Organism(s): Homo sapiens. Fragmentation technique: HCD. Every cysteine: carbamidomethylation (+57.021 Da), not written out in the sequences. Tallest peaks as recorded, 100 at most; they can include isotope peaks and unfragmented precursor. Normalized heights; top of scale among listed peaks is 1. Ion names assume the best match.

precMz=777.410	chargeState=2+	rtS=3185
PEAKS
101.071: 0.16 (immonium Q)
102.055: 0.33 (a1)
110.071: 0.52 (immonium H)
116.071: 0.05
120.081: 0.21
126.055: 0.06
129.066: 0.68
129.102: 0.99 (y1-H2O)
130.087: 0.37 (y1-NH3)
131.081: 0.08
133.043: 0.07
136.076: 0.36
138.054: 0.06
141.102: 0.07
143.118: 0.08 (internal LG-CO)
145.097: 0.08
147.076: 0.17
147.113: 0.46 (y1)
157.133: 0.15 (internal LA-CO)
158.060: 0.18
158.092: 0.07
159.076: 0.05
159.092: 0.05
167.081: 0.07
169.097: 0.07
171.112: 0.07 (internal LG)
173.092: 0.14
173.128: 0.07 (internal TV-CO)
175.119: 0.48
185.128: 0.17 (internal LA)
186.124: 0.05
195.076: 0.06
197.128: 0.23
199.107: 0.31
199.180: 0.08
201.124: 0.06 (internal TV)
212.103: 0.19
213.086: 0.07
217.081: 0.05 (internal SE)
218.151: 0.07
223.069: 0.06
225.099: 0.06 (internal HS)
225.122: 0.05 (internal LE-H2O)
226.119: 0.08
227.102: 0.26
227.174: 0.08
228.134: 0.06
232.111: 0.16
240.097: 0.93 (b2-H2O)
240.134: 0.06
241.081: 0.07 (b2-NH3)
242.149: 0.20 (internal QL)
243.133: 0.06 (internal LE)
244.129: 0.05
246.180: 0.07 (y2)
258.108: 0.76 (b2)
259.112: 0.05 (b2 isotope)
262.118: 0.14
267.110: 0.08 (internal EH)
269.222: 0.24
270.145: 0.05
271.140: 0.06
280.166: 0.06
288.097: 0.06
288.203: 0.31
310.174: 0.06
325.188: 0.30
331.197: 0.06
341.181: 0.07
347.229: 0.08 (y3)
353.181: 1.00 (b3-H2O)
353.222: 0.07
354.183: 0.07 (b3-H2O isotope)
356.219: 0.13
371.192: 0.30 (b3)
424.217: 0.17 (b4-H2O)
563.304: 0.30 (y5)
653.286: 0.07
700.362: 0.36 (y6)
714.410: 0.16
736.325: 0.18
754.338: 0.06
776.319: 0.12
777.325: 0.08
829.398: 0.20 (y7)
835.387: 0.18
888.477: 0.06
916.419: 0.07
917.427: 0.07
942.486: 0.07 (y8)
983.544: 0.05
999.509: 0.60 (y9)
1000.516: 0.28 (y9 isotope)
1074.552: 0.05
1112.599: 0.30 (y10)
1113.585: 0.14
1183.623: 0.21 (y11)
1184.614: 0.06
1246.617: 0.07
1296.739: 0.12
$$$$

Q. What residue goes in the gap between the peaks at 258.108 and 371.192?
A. Subtraction gives 113.084, which matches the residue mass of leucine or isoleucine (L/I) (113.084).

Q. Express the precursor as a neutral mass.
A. Computed: 1552.805 Da. Method: (m/z − 1.00728) × 2.

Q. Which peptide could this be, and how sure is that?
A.
#1 EQLALGLEHSETVK [0.99]

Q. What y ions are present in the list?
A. y1, y2, y3, y5, y6, y7, y8, y9, y10 and y11.

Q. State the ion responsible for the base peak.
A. The signal at m/z 353.181 corresponds to b3-H2O, namely the first 3 residues (EQL), charge 1+ after loss of water.